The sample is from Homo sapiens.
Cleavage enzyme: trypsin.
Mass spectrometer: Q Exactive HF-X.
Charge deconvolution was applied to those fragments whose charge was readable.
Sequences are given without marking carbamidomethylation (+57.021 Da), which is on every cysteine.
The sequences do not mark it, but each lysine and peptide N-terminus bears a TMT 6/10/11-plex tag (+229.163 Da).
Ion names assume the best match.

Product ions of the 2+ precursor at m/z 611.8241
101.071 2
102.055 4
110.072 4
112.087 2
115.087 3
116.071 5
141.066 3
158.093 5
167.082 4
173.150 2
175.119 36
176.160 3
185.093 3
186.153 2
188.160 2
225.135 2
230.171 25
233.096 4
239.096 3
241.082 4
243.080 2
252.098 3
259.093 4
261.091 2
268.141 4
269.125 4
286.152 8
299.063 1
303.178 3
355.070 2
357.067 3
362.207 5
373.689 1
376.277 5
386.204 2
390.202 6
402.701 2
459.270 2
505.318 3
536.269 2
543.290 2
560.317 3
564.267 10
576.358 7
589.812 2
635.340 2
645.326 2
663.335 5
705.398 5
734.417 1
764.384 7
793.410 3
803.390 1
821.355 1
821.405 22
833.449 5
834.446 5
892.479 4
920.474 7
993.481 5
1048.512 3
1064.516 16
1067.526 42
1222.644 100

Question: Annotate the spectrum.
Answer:
* 1222.644 = precursor
* 175.119 = y_1
* 230.171 = tag ion
* 821.405 = b_6
* 564.267 = b_3
* 286.152 = y_2-NH3
* 920.474 = b_7
* 764.384 = b_5
* 390.202 = b_1
* 158.093 = y_1-NH3
* 834.446 = y_8 13C
* 362.207 = a_1
* 663.335 = b_4
* 833.449 = y_8
* 892.479 = a_7
* 793.410 = a_6
* 560.317 = y_5
* 303.178 = y_2
* 635.340 = a_4
* 101.071 = Imm-Q
* 543.290 = y_5-NH3
* 459.270 = y_4
* 112.087 = Imm-R-NH3
* 645.326 = b_4-H2O
* 536.269 = a_3
* 386.204 = int TGVQ
* 803.390 = b_6-H2O

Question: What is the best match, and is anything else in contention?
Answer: CSSVTGVQR (0.99)